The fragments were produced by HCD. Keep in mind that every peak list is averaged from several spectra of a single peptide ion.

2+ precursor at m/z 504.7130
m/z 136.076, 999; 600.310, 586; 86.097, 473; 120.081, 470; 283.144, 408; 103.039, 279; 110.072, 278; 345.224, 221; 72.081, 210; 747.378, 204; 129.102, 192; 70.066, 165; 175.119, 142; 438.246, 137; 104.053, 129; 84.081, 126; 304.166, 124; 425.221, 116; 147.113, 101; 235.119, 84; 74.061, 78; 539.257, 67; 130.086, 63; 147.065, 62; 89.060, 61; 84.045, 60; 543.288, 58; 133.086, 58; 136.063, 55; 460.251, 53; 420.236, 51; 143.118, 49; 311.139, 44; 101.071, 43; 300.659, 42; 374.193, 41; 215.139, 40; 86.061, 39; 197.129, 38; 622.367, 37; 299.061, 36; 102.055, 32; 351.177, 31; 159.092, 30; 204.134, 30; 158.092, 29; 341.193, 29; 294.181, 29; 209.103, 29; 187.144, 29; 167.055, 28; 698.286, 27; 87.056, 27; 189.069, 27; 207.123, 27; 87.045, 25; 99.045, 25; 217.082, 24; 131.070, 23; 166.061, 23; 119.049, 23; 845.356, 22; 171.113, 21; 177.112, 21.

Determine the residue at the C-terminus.
Arginine, R.

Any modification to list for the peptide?
Yes. To be listed: phosphorylation on T4.

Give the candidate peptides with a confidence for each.
YFGT[Phospho]DGIR
Assignment confidence: 99%

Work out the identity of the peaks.
immonium L/I = 86.097, immonium F = 120.081, immonium Y = 136.076, int. GI-CO = 143.118, y1-NH3 = 158.092, int. GI = 171.113, y1 = 175.119, a2 = 283.144, y6-H3PO4^2 = 300.659, b2 = 311.139, y3 = 345.224, y7-H3PO4^2 = 374.193, y4 = 460.251, y5-H3PO4 = 543.288, y6-H3PO4 = 600.310, y6 = 698.286, y7-H3PO4 = 747.378, y7 = 845.356

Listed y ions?
y1, y3, y4, y6 and y7.